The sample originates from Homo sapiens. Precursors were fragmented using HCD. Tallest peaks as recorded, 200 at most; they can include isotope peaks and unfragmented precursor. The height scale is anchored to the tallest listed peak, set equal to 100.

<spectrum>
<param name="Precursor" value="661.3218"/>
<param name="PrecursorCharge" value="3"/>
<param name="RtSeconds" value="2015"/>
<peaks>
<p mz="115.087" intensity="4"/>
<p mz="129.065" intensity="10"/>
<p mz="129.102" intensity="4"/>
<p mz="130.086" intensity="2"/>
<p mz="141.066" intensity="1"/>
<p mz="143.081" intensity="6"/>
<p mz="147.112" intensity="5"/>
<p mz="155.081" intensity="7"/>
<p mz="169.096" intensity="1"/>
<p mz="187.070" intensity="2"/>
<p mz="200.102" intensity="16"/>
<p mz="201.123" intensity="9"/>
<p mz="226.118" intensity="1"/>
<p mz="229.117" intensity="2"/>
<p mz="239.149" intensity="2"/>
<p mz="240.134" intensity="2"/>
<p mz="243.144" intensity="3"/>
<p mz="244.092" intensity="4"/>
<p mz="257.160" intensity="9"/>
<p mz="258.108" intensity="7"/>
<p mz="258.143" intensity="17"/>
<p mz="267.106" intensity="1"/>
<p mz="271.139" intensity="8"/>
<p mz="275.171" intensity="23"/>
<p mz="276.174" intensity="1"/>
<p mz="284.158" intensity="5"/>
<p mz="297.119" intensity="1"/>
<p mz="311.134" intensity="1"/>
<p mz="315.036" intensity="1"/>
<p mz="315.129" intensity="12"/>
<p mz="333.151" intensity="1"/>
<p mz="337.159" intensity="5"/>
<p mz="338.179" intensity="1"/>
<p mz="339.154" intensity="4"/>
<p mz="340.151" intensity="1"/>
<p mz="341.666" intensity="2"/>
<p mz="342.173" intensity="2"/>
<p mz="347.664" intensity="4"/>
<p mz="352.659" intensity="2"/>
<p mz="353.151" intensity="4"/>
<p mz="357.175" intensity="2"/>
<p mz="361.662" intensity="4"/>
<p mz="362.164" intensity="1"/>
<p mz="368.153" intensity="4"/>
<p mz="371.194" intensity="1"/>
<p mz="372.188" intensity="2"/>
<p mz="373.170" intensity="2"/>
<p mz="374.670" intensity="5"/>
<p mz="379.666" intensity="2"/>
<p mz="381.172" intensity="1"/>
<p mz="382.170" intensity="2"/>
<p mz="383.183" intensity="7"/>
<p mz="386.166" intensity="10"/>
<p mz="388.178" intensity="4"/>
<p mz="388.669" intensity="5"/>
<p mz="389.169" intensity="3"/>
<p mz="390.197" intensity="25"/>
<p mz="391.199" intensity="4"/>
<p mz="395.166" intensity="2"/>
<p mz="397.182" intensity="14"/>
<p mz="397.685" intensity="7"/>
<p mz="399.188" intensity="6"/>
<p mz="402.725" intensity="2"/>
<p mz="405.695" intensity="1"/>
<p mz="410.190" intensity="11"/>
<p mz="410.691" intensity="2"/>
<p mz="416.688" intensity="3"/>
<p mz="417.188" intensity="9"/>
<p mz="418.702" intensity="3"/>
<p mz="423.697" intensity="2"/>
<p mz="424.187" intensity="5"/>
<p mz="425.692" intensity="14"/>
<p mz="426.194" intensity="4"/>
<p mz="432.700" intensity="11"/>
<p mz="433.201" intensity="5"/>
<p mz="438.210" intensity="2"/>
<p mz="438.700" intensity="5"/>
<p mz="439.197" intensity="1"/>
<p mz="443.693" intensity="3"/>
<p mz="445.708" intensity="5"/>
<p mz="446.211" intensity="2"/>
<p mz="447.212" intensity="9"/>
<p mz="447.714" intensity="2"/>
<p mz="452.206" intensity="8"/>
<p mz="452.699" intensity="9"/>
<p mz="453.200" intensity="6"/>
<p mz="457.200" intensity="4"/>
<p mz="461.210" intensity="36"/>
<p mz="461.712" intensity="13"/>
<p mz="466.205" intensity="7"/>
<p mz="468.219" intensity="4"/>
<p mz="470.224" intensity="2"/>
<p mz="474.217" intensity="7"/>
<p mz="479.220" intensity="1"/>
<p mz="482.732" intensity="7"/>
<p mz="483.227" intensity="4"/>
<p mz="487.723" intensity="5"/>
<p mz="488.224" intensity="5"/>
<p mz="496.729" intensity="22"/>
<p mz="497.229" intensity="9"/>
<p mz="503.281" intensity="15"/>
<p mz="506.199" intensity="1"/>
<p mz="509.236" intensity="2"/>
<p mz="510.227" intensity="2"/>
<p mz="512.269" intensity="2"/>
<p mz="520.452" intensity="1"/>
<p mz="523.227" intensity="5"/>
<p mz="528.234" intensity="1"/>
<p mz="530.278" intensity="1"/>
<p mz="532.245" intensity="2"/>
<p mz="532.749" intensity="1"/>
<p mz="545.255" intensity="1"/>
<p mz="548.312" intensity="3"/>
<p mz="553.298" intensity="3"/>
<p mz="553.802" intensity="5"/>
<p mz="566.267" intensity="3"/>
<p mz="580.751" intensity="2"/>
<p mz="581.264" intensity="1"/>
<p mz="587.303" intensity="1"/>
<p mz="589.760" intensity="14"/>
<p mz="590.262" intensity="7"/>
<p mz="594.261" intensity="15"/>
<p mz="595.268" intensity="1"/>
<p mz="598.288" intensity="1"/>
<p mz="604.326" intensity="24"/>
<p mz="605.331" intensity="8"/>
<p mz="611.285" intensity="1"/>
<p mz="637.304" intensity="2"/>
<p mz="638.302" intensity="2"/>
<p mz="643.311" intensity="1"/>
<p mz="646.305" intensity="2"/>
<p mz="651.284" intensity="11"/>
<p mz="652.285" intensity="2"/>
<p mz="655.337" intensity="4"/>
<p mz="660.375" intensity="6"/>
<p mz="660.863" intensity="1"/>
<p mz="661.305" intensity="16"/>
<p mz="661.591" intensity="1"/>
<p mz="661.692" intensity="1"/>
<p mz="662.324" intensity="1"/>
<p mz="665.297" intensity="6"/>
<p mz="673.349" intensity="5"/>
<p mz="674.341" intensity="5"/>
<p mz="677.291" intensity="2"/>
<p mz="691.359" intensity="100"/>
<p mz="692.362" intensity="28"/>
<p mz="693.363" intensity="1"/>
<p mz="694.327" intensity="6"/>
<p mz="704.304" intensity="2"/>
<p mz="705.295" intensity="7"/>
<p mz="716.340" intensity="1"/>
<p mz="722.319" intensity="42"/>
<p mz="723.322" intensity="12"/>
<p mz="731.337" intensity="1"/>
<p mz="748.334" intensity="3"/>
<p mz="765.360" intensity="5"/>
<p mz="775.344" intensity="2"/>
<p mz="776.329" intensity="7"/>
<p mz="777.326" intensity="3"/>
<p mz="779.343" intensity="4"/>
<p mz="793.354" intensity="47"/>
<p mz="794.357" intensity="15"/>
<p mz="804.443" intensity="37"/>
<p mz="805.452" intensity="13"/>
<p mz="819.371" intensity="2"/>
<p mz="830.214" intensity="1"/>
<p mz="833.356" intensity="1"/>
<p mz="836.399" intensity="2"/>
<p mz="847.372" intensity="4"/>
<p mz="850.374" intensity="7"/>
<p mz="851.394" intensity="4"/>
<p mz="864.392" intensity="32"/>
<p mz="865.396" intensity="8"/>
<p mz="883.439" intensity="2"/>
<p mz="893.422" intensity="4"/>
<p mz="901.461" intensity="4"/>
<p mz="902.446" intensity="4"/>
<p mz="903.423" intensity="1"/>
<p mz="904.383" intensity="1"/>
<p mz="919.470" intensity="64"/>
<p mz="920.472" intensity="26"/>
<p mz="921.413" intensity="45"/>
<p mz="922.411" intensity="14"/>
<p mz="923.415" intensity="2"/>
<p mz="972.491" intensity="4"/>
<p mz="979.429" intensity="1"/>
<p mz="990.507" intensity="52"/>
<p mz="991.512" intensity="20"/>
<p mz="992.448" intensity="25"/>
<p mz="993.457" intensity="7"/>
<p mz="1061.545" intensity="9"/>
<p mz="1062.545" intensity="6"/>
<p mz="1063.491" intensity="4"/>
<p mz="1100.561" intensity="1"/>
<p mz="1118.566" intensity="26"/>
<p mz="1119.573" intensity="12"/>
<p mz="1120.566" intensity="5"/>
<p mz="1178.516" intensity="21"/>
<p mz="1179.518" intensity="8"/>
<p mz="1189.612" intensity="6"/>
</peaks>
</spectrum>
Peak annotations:
147.112,y1
275.171,y2
390.197,y3
503.281,y4
604.326,y5
691.359,y6
804.443,y7
402.725,y7(2+)
919.470,y8
990.507,y9
1061.545,y10
1118.566,y11
1189.612,y12
200.102,b2
337.159,b3
466.205,b4
594.261,b5
651.284,b6
722.319,b7
361.662,b7(2+)
793.354,b8
397.182,b8(2+)
864.392,b9
432.700,b9(2+)
921.413,b10
461.210,b10(2+)
992.448,b11
496.729,b11(2+)
1063.491,b12
532.245,b12(2+)
1178.516,b13
589.760,b13(2+)
646.305,b14(2+)
129.102,y1-18
130.086,y1-17
257.160,y2-18
258.143,y2-17
372.188,y3-18
373.170,y3-17
587.303,y5-17
673.349,y6-18
901.461,y8-18
902.446,y8-17
972.491,y9-18
1100.561,y11-18
704.304,b7-18
705.295,b7-17
352.659,b7-18(2+)
353.151,b7-17(2+)
775.344,b8-18
776.329,b8-17
388.178,b8-18(2+)
388.669,b8-17(2+)
847.372,b9-17
423.697,b9-18(2+)
424.187,b9-17(2+)
904.383,b10-17
452.206,b10-18(2+)
452.699,b10-17(2+)
487.723,b11-18(2+)
580.751,b13-18(2+)
637.304,b14-18(2+)
731.337,b16-18(2+)
438.210,a4
566.267,a5
694.327,a7
765.360,a8
836.399,a9
893.422,a10
115.087,int(AA-28)
129.065,int(GA)
143.081,int(AA)
187.070,int(AD)
201.123,int(IS)
229.117,int(DI)
244.092,int(DQ)
258.108,int(EQ)
267.106,int(HE)
271.139,int(GAAA)
297.119,int(EQG-18)
315.129,int(EQG)
357.175,int(LDQ)
371.194,int(AADI)
386.166,int(EQGA)
395.166,int(QHE)
523.227,int(QHEQ)
276.174,y2 isotope
362.164,b7(2+) isotope
389.169,b8-17(2+) isotope
391.199,y3 isotope
397.685,b8(2+) isotope
433.201,b9(2+) isotope
453.200,b10-17(2+) isotope
461.712,b10(2+) isotope
488.224,b11-18(2+) isotope
497.229,b11(2+) isotope
532.749,b12(2+) isotope
590.262,b13(2+) isotope
595.268,b5 isotope
605.331,y5 isotope
652.285,b6 isotope
692.362,y6 isotope
693.363,y6 2nd isotope
723.322,b7 isotope
777.326,b8-17 isotope
794.357,b8 isotope
805.452,y7 isotope
865.396,b9 isotope
920.472,y8 isotope
922.411,b10 isotope
923.415,b10 2nd isotope
991.512,y9 isotope
993.457,b11 isotope
1062.545,y10 isotope
1119.573,y11 isotope
1120.566,y11 2nd isotope
1179.518,b13 isotope
Suggested sequence: AQHEQGAAAGAADISTLDQK, probability 99%
Mods: none
Theoretical neutral mass: 1980.9501 Da
Precursor mass error: -3.3 ppm
Intensity explained: 82%
Protein: HAUS augmin-like complex subunit 7 (HAUS7, Q99871)
Stretches of unproven order: A1-Q2